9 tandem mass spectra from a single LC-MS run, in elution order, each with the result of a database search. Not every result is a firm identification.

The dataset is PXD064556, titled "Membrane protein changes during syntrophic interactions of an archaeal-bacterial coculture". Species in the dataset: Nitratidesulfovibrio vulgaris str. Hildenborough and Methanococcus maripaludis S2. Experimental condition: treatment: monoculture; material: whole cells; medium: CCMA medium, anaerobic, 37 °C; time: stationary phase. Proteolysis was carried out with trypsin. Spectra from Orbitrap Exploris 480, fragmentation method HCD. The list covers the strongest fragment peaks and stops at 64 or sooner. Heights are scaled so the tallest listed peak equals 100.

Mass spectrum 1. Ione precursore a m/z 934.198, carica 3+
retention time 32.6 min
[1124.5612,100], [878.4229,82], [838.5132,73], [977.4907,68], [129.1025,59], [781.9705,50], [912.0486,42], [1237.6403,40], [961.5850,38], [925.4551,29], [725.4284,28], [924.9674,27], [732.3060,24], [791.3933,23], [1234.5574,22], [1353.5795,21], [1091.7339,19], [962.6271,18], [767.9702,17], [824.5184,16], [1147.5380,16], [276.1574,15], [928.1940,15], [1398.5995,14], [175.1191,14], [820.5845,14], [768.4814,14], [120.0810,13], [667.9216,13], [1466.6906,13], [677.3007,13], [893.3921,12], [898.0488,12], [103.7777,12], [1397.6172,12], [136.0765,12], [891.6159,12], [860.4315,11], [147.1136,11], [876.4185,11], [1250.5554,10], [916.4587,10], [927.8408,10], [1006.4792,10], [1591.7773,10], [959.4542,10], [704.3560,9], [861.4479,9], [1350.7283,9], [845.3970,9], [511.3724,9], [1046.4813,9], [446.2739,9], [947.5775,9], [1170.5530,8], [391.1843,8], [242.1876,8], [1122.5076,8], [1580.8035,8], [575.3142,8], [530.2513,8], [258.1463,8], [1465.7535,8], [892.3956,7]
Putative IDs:
1) IKLRPLVAAEKDDLLFVSSEESAIR at M+1 (prob. 99%)
Intensity explained: 55%; Order taken from the database: I1-K2, L3-R4, P5-V7, A9-K11, S22-I24
Matched peaks: 1124.5612 -> y10+, 878.4229 -> y8+, 838.5132 -> b15++, 977.4907 -> y9+, 781.9705 -> b14++, 912.0486 -> b16++, 1237.6403 -> y11+, 961.5850 -> b17++, 725.4284 -> b13++, 791.3933 -> y7+, 928.1940 -> parent-NH3+++, 175.1191 -> y1+, 820.5845 -> b7+, 120.0810 -> imm. F, 667.9216 -> b12++, 891.6159 -> b8+, 704.3560 -> y6+, 1350.7283 -> y12+, 511.3724 -> b4+, 446.2739 -> y4+, 242.1876 -> b2+, 1580.8035 -> y14+, 575.3142 -> y5+, 258.1463 -> internal-EK, 1465.7535 -> y13+

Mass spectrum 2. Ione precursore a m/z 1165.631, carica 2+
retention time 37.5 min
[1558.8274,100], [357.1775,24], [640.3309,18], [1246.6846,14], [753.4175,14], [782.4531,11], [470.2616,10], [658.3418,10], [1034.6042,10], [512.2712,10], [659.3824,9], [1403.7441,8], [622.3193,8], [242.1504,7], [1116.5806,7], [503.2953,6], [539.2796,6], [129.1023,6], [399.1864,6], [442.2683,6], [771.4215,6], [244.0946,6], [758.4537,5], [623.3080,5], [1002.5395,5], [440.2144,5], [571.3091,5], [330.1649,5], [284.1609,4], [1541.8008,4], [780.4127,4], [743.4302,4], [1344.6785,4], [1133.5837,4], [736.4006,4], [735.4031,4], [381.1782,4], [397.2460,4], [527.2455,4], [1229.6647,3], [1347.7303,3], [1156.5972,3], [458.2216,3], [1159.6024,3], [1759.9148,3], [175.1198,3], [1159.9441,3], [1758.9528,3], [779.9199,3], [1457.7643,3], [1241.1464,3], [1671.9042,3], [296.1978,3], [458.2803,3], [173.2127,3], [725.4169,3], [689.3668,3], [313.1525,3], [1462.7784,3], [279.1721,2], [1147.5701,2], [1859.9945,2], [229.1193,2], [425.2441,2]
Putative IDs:
1) LQDITSIPNTPDYIVGVTNIR at M+1 (prob. 99%)
Intensity explained: 65%; Order taken from the database: L1-Q2, P8-N9, P11-D12, Y13-I14, G16-V17, T18-I20
Matched peaks: 1558.8274 -> y14+, 357.1775 -> b3+, 640.3309 -> b6-H2O+, 1246.6846 -> y11+, 753.4175 -> b7-H2O+, 470.2616 -> b4+, 658.3418 -> b6+, 1034.6042 -> y9+, 659.3824 -> y6+, 242.1504 -> b2+, 503.2953 -> y4+, 442.2683 -> a4+, 771.4215 -> b7+, 244.0946 -> internal-QD, 758.4537 -> y7+, 571.3091 -> b5+, 330.1649 -> internal-DIT, 1541.8008 -> y14-NH3+, 743.4302 -> a7+, 1229.6647 -> y11-NH3+, 1347.7303 -> y12+, 175.1198 -> y1+, 1758.9528 -> y16+, 779.9199 -> y14++, 1671.9042 -> y15+, 313.1525 -> internal-PNT, 1859.9945 -> y17+, 229.1193 -> internal-DI

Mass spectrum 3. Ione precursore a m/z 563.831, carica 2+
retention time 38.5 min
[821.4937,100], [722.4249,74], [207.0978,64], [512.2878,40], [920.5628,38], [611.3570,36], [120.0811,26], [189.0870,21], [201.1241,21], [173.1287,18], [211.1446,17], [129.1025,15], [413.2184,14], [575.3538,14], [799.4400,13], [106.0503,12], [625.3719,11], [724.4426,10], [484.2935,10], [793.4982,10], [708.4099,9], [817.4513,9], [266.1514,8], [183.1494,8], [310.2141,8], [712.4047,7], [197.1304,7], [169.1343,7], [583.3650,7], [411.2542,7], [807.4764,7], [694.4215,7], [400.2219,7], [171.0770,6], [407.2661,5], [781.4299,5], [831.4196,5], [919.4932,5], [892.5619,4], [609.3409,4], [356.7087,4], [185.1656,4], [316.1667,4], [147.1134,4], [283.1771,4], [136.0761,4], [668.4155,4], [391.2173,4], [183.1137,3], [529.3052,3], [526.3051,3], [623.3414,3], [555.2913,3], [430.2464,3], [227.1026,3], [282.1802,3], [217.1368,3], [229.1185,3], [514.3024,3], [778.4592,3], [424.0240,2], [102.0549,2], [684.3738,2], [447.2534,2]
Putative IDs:
1) LPVPPAFVVTS (prob. 99%)
Intensity explained: 77%; Order taken from the database: L1-P2
Matched peaks: 821.4937 -> b8+, 722.4249 -> b7+, 207.0978 -> y2+, 512.2878 -> internal-PPAFV, 920.5628 -> b9+, 611.3570 -> internal-PPAFVV, 120.0811 -> imm. F, 189.0870 -> y2-H2O+, 201.1241 -> internal-VT, 173.1287 -> internal-VT-CO, 211.1446 -> b2+, 413.2184 -> internal-PPAF, 575.3538 -> b6+, 799.4400 -> y8-H2O+, 106.0503 -> y1+, 793.4982 -> a8+, 817.4513 -> y8+, 266.1514 -> internal-PPA, 183.1494 -> a2+, 310.2141 -> b3+, 197.1304 -> internal-PV, 169.1343 -> internal-PV-CO, 407.2661 -> b4+, 892.5619 -> a9+, 609.3409 -> internal-PVPPAF, 316.1667 -> internal-PAF, 183.1137 -> internal-VT-H2O, 623.3414 -> y6+, 514.3024 -> internal-PAFVV

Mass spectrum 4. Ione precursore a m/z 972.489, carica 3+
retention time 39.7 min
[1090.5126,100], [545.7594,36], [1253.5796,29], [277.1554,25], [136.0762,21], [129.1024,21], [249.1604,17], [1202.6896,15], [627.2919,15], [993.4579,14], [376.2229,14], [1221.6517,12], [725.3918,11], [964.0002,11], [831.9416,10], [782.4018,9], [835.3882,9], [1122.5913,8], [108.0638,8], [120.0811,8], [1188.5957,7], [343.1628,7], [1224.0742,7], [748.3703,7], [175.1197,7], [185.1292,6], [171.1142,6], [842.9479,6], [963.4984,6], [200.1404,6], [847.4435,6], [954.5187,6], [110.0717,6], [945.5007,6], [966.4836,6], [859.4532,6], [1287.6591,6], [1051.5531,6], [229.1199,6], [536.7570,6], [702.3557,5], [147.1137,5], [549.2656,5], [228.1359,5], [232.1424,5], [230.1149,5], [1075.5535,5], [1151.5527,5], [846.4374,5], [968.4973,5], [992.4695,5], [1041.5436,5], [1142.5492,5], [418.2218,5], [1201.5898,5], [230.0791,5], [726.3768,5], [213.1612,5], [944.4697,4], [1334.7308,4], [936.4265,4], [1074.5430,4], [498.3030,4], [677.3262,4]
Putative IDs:
1) YLVFGDEKVAVIDNVYPGTSAQMWGR (prob. 99%)
Intensity explained: 68%; Order taken from the database: Y1-L2, F4-V9
Matched peaks: 1090.5126 -> y10+, 545.7594 -> y10++, 1253.5796 -> y11+, 277.1554 -> b2+, 136.0762 -> imm. Y, 249.1604 -> a2+, 627.2919 -> y11++, 993.4579 -> y9+, 376.2229 -> b3+, 1221.6517 -> b11+, 725.3918 -> b13++, 831.9416 -> b15++, 782.4018 -> b14++, 835.3882 -> y7+, 1122.5913 -> b10+, 120.0811 -> imm. F, 343.1628 -> internal-IDN, 748.3703 -> y6+, 175.1197 -> y1+, 171.1142 -> internal-VA, 966.4836 -> parent-H2O+++, 1051.5531 -> b9+, 229.1199 -> internal-ID, 536.7570 -> y10-H2O++, 549.2656 -> y4+, 232.1424 -> y2+, 1075.5535 -> b20-H2O++, 418.2218 -> y3+, 230.0791 -> internal-DN, 213.1612 -> internal-LV, 1334.7308 -> b12+, 936.4265 -> y8+, 677.3262 -> y5+

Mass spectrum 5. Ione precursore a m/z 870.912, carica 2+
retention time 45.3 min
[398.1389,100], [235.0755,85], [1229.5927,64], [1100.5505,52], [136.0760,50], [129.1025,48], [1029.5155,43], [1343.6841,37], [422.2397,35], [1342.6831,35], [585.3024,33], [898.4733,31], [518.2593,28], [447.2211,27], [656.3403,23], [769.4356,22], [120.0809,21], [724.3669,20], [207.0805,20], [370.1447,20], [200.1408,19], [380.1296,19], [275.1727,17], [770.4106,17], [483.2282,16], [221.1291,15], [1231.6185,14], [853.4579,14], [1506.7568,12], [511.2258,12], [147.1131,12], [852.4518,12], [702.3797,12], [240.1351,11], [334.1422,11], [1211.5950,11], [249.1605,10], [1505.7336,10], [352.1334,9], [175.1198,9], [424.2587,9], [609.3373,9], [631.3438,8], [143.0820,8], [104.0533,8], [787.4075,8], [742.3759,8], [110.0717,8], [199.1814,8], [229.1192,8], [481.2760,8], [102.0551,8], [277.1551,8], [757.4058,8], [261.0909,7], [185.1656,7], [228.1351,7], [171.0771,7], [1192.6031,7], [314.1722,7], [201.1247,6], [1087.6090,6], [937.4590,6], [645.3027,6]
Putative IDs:
1) M[Oxidation]SYIEAMELAYFGAK at M+1 (prob. 99%)
Intensity explained: 73%; Order taken from the database: M1-S2, G13-A14
Matched peaks: 398.1389 -> b3+, 235.0755 -> b2+, 1229.5927 -> y11+, 1100.5505 -> y10+, 136.0760 -> imm. Y, 129.1025 -> y1-H2O+, 1029.5155 -> y9+, 1343.6841 -> y12+ isotope, 422.2397 -> y4+, 1342.6831 -> y12+, 585.3024 -> y5+, 898.4733 -> y8+, 656.3403 -> y6+, 769.4356 -> y7+, 120.0809 -> imm. F, 207.0805 -> a2+, 370.1447 -> a3+, 200.1408 -> y2-H2O+, 380.1296 -> b3-H2O+, 275.1727 -> y3+, 483.2282 -> a4+, 511.2258 -> b4+, 147.1131 -> y1+, 334.1422 -> b3-CH4SO+, 1211.5950 -> y11-H2O+, 249.1605 -> internal-YI-CO, 1505.7336 -> y13+, 104.0533 -> imm. M, 102.0551 -> imm. E, 277.1551 -> internal-YI, 261.0909 -> internal-ME, 171.0771 -> b2-CH4SO+, 314.1722 -> internal-IEA, 201.1247 -> y2-NH3+

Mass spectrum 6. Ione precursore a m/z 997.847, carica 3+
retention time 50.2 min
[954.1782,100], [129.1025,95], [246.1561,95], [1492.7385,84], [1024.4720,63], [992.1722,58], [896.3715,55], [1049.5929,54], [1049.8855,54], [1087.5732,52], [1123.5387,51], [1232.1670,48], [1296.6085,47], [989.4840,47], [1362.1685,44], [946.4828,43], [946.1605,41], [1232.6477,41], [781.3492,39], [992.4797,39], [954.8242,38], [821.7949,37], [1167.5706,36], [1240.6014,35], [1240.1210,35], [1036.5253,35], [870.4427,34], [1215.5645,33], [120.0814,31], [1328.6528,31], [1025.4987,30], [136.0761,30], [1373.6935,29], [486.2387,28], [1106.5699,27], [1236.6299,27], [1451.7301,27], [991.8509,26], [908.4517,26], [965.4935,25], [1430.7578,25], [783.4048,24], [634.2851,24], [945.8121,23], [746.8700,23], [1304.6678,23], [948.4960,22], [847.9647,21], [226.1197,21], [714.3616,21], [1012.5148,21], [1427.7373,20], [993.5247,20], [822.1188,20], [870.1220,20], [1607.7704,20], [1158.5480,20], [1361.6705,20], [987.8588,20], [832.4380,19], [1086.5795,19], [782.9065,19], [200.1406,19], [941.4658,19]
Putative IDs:
1) GVIDKN[Ammonia-loss]GFGSEAGIVLNTLVKDFGSEDAR (prob. 65%)
Matched peaks: 129.1025 -> a2+, 246.1561 -> y2+, 1024.4720 -> y9+, 992.1722 -> parent-NH3+++, 896.3715 -> y8+, 1123.5387 -> y10+, 1362.1685 -> y26++ isotope, 781.3492 -> y7+, 1240.1210 -> y24++, 1215.5645 -> b13+, 120.0814 -> imm. F, 1328.6528 -> b14+, 1373.6935 -> b27++, 1236.6299 -> y11+, 1451.7301 -> y13+, 991.8509 -> parent-H2O+++, 783.4048 -> y14++ isotope, 634.2851 -> y6+, 945.8121 -> y27+++, 714.3616 -> b15++, 1427.7373 -> b15+, 1158.5480 -> b12+, 1361.6705 -> y26++, 832.4380 -> y15++, 782.9065 -> y14++

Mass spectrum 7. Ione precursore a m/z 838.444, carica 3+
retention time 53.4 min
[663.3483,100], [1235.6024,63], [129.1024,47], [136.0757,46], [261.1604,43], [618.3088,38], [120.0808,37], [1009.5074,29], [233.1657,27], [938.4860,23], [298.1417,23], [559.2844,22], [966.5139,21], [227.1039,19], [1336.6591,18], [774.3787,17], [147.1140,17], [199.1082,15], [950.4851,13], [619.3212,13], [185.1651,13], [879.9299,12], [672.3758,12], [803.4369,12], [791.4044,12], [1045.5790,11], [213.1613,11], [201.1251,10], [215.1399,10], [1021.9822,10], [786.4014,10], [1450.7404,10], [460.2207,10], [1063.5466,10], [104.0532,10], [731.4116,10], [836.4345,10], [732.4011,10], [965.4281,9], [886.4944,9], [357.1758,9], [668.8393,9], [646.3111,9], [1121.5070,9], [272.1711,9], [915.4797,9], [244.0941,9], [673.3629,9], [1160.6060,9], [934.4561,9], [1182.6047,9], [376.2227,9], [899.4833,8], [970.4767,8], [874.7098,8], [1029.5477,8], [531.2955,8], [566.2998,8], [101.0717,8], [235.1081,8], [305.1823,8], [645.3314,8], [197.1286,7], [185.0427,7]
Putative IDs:
1) LFMPFTNVLITPEAFQPNFGTK at M+1 (prob. 99%)
Intensity explained: 65%; Order taken from the database: L1-F2, M3-V8, P12-E13, N18-F19, G20-T21
Matched peaks: 663.3483 -> y6+, 1235.6024 -> y11+, 129.1024 -> y1-H2O+, 261.1604 -> b2+, 618.3088 -> y11++, 120.0808 -> imm. F, 1009.5074 -> y9+, 233.1657 -> a2+, 938.4860 -> y8+, 298.1417 -> internal-PEA, 227.1039 -> internal-PE, 1336.6591 -> y12+, 774.3787 -> y7-NH3+, 147.1140 -> y1+, 199.1082 -> internal-TP, 950.4851 -> b8+, 185.1651 -> internal-VL-CO, 672.3758 -> internal-PFTNVL, 791.4044 -> y7+, 213.1613 -> internal-VL, 215.1399 -> internal-IT, 460.2207 -> internal-PFTN, 1063.5466 -> b9+, 104.0532 -> imm. M, 668.8393 -> y12++, 646.3111 -> y6-NH3+, 1121.5070 -> y10-NH3+, 566.2998 -> y5+, 101.0717 -> imm. Q, 305.1823 -> y3+, 645.3314 -> y6-H2O+, 197.1286 -> internal-IT-H2O

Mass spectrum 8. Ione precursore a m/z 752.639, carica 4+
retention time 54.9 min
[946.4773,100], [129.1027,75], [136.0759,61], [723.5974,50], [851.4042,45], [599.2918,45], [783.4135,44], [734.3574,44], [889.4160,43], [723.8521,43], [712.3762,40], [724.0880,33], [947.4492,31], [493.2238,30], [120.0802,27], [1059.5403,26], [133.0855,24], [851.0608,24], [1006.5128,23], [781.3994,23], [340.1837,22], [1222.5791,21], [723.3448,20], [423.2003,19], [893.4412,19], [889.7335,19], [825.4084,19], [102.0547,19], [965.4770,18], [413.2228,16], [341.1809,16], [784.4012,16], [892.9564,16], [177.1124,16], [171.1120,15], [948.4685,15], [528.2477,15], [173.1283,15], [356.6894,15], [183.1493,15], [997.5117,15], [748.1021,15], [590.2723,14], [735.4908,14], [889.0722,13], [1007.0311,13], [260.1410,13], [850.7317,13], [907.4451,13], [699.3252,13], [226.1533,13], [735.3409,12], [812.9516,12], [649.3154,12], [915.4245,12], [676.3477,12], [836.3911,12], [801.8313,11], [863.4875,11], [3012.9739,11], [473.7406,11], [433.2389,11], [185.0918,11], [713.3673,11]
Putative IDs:
1) IGM[Oxidation]DVDELDKLISPLEYIYAIADHTR at M+1 (prob. 90%)
Intensity explained: 34%; Order taken from the database: I1-G2, M3-S13, P14-L15, H24-R26
Matched peaks: 946.4773 -> y8+, 136.0759 -> imm. Y, 599.2918 -> y5+, 783.4135 -> y7+, 712.3762 -> y6+, 1059.5403 -> y9+, 781.3994 -> y13++, 340.1837 -> internal-PLE, 102.0547 -> imm. E, 965.4770 -> b17-H2O++, 413.2228 -> y3+, 892.9564 -> b16++, 171.1120 -> b2+, 528.2477 -> y4+, 356.6894 -> y6++, 676.3477 -> y11++, 473.7406 -> y8++

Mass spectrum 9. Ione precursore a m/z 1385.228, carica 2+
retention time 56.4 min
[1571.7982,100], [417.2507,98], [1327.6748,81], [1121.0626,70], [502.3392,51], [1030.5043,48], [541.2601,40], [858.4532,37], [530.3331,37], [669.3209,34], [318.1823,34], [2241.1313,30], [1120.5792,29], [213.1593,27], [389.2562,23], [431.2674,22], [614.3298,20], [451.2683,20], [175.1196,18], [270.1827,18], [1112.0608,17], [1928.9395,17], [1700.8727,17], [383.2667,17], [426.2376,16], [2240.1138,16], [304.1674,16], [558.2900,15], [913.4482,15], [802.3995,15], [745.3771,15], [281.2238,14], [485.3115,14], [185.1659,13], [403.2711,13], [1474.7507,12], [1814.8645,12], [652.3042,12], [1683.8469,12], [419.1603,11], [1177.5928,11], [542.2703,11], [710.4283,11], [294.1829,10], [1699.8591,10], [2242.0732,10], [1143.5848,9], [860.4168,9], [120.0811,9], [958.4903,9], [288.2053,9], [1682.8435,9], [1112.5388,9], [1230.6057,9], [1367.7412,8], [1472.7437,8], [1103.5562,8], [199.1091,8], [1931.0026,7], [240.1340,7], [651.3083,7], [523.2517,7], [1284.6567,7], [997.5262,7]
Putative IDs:
1) VLFGIPTINDQPFPSIGDLMYYLR (prob. 99%)
Intensity explained: 71%; Order taken from the database: V1-L2, F3-G4, P6-I8, G17-D18
Matched peaks: 1571.7982 -> y13+, 417.2507 -> b4+, 1327.6748 -> y11+, 502.3392 -> a5+, 1030.5043 -> y8+, 541.2601 -> internal-PTIND, 858.4532 -> y6+, 530.3331 -> b5+, 669.3209 -> internal-PTINDQ, 318.1823 -> internal-LFG, 2241.1313 -> y19+ isotope, 213.1593 -> b2+, 389.2562 -> a4+, 431.2674 -> internal-LFGI, 614.3298 -> y4+, 451.2683 -> y3+, 175.1196 -> y1+, 1112.0608 -> y19-NH3++, 1928.9395 -> y16+, 1700.8727 -> y14+ isotope, 426.2376 -> internal-PTIN, 2240.1138 -> y19+, 745.3771 -> y5+, 185.1659 -> a2+, 1474.7507 -> y12+, 1814.8645 -> y15+, 1683.8469 -> y14-NH3+ isotope, 710.4283 -> b7-H2O+, 1699.8591 -> y14+, 1143.5848 -> y9+, 120.0811 -> imm. F, 288.2053 -> y2+, 1682.8435 -> y14-NH3+, 1230.6057 -> y10+, 199.1091 -> internal-PT